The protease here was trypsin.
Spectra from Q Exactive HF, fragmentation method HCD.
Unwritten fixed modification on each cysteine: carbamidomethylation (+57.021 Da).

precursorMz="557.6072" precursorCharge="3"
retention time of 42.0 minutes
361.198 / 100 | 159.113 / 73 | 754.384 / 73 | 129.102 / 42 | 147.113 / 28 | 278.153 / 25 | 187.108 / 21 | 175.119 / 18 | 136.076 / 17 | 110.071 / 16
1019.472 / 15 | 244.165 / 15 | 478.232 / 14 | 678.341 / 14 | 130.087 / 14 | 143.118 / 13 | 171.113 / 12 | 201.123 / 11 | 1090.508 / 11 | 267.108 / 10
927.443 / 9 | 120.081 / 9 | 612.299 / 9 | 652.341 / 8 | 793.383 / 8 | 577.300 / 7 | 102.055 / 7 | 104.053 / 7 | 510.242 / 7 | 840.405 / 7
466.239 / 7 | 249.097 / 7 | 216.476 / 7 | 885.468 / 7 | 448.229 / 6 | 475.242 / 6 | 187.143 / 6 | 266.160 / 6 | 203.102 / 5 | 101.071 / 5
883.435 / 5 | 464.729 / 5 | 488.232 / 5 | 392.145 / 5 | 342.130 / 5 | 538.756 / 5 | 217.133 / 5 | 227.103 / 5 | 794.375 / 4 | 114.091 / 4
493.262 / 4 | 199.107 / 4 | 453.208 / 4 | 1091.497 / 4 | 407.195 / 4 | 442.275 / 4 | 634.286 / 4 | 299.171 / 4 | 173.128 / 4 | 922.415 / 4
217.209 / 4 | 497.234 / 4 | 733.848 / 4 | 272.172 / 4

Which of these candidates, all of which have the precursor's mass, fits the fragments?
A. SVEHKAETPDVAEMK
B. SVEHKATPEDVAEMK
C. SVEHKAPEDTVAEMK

Candidate C. The b and y ion matches total 12 for A, 12 for B and 15 for C.

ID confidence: 0.99
Labelled peaks:
E immonium 102.055
M immonium 104.053
H immonium 110.071
y1-H2O 129.102
y1-NH3 130.087
y1 147.113
a2 159.113
b2 187.108
y2 278.153
PED internal 342.130
y3 407.195
b4 453.208
EHKA internal 466.239
y4 478.232
b9-H2O^2 488.232
b9^2 497.234
y9^2 510.242
b10-H2O^2 538.756
y5 577.300
b6 652.341
y6 678.341
y13-H2O^2 733.848
y7 793.383
y8 922.415
y9 1019.472
y10 1090.508